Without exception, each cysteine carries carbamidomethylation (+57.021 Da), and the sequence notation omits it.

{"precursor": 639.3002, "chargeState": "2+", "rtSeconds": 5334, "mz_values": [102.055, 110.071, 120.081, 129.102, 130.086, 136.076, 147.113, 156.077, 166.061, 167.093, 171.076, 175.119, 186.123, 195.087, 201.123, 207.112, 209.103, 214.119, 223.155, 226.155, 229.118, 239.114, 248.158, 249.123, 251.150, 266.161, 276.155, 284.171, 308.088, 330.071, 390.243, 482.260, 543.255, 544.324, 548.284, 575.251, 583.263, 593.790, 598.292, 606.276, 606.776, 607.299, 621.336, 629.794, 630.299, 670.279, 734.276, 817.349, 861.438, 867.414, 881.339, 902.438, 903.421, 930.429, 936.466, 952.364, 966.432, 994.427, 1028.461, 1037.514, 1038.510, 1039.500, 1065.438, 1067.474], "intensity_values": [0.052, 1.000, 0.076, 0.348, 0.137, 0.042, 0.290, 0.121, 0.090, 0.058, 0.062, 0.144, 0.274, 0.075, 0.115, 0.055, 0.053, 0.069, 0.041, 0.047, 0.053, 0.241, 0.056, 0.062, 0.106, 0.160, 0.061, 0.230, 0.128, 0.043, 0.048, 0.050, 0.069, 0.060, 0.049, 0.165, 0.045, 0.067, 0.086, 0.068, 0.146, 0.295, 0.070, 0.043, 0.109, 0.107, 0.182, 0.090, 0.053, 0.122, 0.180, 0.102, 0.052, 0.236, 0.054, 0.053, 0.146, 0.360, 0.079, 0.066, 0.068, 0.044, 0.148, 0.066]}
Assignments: 147.11 y1 +K, 284.17 y2 +H, 544.32 y4 +FL, 734.28 b6, 881.34 b7 +F, 994.43 b8 +L, 129.10 y1-H2O, 130.09 y1-NH3, 266.16 y2-H2O, 670.28 b6-CH4SO, 817.35 b7-CH4SO, 930.43 b8-CH4SO, 966.43 a8, 607.30 precursor-CH4SO^2+, 630.30 precursor-H2O^2+, 102.06 Imm-E, 110.07 Imm-H, 120.08 Imm-F
Proposed sequence: M(+15.99)ERDADFLHK (90%)
PTMs: oxidation on M1
Chemical formula: C54H84N16O18S
Monoisotopic mass: 1276.5870 Da
Precursor error: -0.9 ppm
Share of listed intensity explained: 52%
Bond coverage: 4 of 9
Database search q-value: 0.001
Observed mass: 1276.586 Da
Order not shown by the fragments: M1-D6

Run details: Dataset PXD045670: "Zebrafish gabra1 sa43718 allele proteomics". The sample originates from Danio rerio. The sample: material: whole brain homogenate. Digest: trypsin. Data acquired on Q Exactive.